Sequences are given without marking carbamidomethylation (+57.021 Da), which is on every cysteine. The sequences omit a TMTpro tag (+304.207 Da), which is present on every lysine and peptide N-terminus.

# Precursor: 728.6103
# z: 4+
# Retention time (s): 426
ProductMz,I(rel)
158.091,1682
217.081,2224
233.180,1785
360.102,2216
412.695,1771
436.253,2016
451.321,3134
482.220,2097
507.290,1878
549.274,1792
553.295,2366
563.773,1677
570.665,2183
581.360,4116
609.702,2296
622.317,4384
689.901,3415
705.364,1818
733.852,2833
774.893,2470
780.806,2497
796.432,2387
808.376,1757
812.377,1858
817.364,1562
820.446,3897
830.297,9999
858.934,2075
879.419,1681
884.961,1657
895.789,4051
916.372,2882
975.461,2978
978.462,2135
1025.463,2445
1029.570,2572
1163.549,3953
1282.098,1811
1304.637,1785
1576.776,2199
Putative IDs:
  MADTSSMDEDFESDYKK | probable, 90%
Molecular formula: C106[13C]21H198N22[15N]6O44S2; Calculated mass: 2910.4085 Da; Protein's organism: Homo sapiens
Ions assigned: b3 622.317 | y4²⁺ 581.360 | y8²⁺ 820.446 | y1 451.321 | internal-DED 360.102 | b1 436.253 | b2 507.290 | b6-H2O 879.419 | y9²⁺ 884.961

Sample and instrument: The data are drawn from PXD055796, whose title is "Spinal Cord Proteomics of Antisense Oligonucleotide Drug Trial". Sample origin: Homo sapiens. Sample conditions: run type: fraction series; material: spinal cord tissue; extract: high-pH reversed-phase peptide fraction; fraction: 58. The proteins were cleaved with trypsin. Note that the data were acquired on Orbitrap Astral with HCD fragmentation.